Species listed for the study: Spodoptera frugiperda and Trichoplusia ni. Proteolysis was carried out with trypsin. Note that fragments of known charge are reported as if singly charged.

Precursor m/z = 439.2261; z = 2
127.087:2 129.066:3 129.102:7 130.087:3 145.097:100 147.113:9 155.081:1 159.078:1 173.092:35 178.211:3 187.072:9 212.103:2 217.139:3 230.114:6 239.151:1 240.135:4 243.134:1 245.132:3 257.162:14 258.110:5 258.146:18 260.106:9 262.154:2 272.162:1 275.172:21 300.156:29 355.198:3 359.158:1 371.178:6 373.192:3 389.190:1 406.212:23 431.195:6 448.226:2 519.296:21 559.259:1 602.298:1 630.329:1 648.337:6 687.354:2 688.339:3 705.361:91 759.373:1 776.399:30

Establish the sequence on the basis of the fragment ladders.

The 2+ precursor ion, m/z 439.2261, has neutral mass 876.438 Da.

y series | from C-terminus | start H2O + H+ (19.018):
y1 147.113: +128.095 = K
y2 275.172: +128.059 = Q
y3 406.212: +131.040 = M
y4 519.296: +113.084 = L/I
y5 648.337: +129.041 = E
y6 705.361: +57.024 = G
y7 776.399: +71.038 = A
From the last y ion to the whole peptide (MH+): 101.05 = T

Take a proton (1.007) as the start and read the b series from the N-terminus:
b2 173.092: +172.085 = a gap consistent with A + T
b3 230.114: +57.022 = G
b4 359.158: +129.044 = E

The sequence assigned to this spectrum is TAGELMQK, and its computed mass is 876.438 Da. These steps cannot tell L from I.

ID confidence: almost certain, 99%
Marked peaks:
| m/z | ion |
|---|---|
| 145.10 | a2 |
| 705.36 | y6 |
| 173.09 | b2 |
| 776.40 | y7 |
| 300.16 | internal GEL |
| 406.21 | y3 |
| 519.30 | y4 |
| 275.17 | y2 |
| 258.15 | y2-NH3 |
| 257.16 | y2-H2O |
| 260.11 | internal MQ |
| 147.11 | y1 |
| 187.07 | internal GE |
| 129.10 | y1-H2O |
| 648.34 | y5 |
| 431.20 | internal GELM |
| 230.11 | b3 |
| 258.11 | internal AGE |
| 373.19 | internal LMQ |
| 130.09 | y1-NH3 |
| 129.07 | internal AG |
| 245.13 | internal LM |
| 688.34 | y6-NH3 |
| 217.14 | internal LM-CO |
| 212.10 | b3-H2O |
| 687.35 | y6-H2O |
| 759.37 | y7-NH3 |
| 243.13 | internal EL |
| 159.08 | internal GE-CO |
| 359.16 | b4 |
| 389.19 | y3-NH3 |
| 630.33 | y5-H2O |
| 155.08 | b2-H2O |